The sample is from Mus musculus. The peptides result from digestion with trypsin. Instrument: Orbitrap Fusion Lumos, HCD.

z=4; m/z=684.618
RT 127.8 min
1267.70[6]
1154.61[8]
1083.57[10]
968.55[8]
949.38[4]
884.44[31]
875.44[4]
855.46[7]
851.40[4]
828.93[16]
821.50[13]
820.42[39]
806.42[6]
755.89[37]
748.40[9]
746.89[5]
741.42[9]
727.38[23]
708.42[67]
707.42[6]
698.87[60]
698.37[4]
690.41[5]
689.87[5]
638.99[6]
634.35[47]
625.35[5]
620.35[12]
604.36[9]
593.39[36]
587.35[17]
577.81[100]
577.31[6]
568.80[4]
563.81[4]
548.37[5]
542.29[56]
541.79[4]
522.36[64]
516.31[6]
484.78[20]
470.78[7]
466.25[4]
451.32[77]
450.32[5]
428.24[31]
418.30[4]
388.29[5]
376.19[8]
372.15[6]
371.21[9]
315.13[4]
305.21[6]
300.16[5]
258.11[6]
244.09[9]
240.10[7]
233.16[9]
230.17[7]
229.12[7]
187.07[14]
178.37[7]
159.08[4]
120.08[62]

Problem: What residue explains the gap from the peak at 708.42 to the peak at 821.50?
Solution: Observed 113.08, residue mass 113.08, matched to leucine or isoleucine (L/I).

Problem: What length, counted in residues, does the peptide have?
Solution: 20 amino acid residues.

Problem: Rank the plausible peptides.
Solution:
  (+304.21)-LGEHNIDALEGGEQFIDAAK(+304.21), 99%

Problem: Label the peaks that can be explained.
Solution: 120.08 [Imm-F], 159.08 [internal GE-CO], 187.07 [internal GE], 229.12 [internal ID], 240.10 [internal EQ-H2O], 244.09 [internal EGG], 258.11 [internal EQ], 300.16 [internal IDA], 305.21 [intact tag], 315.13 [internal GEQ], 371.21 [b4 2+], 372.15 [internal GGEQ], 376.19 [internal FID], 418.30 [b1], 428.24 [b5 2+], 451.32 [y1], 484.78 [b6 2+], 522.36 [y2], 542.29 [b7 2+], 568.80 [b8-H2O 2+], 577.81 [b8 2+], 593.39 [y3], 604.36 [b3], 625.35 [b9-H2O 2+], 634.35 [b9 2+], 689.87 [b10-H2O 2+], 690.41 [y4-H2O], 698.87 [b10 2+], 708.42 [y4], 727.38 [b11 2+], 741.42 [b4], 746.89 [b12-H2O 2+], 755.89 [b12 2+], 820.42 [b13 2+], 821.50 [y5], 855.46 [b5], 875.44 [b14-H2O 2+], 884.44 [b14 2+], 968.55 [b6], 1083.57 [b7], 1154.61 [b8], 1267.70 [b9]

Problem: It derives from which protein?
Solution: trypsin (Prss3b, Q9CPN9), residues 74 to 93.